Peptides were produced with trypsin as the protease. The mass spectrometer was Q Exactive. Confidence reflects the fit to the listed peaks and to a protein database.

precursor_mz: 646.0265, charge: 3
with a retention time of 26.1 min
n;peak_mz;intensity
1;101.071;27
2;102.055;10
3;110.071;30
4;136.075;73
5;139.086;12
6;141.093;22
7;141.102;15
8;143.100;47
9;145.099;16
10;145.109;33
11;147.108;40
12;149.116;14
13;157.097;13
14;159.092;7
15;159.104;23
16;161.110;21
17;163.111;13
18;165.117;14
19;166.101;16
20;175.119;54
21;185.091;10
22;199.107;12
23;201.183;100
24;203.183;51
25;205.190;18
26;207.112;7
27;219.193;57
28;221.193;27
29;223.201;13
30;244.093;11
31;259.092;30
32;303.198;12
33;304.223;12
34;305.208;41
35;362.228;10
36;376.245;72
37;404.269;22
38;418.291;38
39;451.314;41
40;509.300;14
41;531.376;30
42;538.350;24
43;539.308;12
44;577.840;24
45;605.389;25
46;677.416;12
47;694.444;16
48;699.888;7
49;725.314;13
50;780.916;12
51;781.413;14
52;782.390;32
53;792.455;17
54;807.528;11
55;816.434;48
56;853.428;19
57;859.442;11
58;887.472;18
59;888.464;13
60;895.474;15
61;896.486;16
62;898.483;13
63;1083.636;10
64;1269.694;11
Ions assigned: {"y1": 175.119, "y3": 694.444, "y4": 807.528, "y4²⁺": 404.269, "y6": 1083.636, "y7²⁺": 577.840, "y8": 1269.694, "y10²⁺": 780.916, "b1": 376.245, "b2": 539.308, "b4": 782.390, "b5": 853.428, "y3-NH3": 677.416, "imm(Q)": 101.071, "imm(E)": 102.055, "imm(Y)": 136.075, "intact tag": 305.208, "y10²⁺+i": 781.413}
Putative peptide: (itraq8)-AYQDAFEISK(itraq8)R
P(correct): 99%
Not ruled out: n/a
Mass error: -5.1 ppm; Share of listed intensity explained: 31%; Bond coverage: 8 of 10; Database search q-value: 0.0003; Protein match: 14-3-3 protein beta/alpha-A (A0A499PT42); Position in protein: 148-158; Observed mass: 1935.058 Da; Order not fixed by the main ion series: F6-E7, S9-K10